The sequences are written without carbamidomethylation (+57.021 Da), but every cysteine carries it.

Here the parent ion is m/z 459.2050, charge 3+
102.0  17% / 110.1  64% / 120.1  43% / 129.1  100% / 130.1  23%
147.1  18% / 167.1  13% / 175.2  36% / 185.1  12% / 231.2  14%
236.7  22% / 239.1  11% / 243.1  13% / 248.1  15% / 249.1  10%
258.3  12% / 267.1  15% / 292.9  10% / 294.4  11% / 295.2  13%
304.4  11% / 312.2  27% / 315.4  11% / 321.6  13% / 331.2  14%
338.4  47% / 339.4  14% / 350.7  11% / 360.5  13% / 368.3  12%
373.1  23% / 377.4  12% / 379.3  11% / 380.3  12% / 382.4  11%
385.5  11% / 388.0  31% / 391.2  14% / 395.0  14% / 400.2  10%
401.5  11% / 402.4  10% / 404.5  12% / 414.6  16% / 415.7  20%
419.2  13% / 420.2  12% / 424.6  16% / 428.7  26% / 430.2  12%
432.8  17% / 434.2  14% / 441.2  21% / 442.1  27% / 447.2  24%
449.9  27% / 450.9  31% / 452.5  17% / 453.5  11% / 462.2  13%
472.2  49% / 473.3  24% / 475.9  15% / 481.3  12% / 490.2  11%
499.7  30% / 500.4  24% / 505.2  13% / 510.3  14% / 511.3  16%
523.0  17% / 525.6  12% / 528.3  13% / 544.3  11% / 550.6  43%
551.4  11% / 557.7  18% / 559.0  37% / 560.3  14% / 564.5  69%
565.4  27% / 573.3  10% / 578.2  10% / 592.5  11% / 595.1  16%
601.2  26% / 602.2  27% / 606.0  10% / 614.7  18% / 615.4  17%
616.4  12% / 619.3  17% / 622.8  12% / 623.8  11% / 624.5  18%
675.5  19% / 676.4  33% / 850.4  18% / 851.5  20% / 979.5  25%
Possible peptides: {"MKHESSGFCHR": "99%"}
PTMs: only the fixed ones; Theoretical neutral mass: 1374.5921 Da; Mass error: +0.8 ppm; Backbone bonds with an ion: 10 of 10; Protein match: Uncharacterized protein (TGME49_320030, A0A125YRH1); Organism: Toxoplasma gondii; Residues the ladder does not order: none
Identified fragments:
110.1,imm H
120.1,imm F
175.2,y1
312.2,y2
350.7,b6^2
379.3,b7^2 or b3-H2O
382.4,y6^2
472.2,y3
490.2,y8^2
559.0,y9^2
619.3,y4
622.8,y10^2
676.4,y5
850.4,y7
979.5,y8

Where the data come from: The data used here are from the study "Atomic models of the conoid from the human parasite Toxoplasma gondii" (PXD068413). The biological material was derived from Toxoplasma gondii. Isolated conoid preparation run on 12% Bis-Tris SDS-PAGE, lanes cut into three sections and pooled, in-gel trypsin digestion; 2 h gradient on C18 CSH nanocolumn, Orbitrap Eclipse OT-IT-HCD. The protease here was trypsin. Instrument of acquisition: Orbitrap Eclipse. Expect fragment mass errors of up to 0.5 m/z.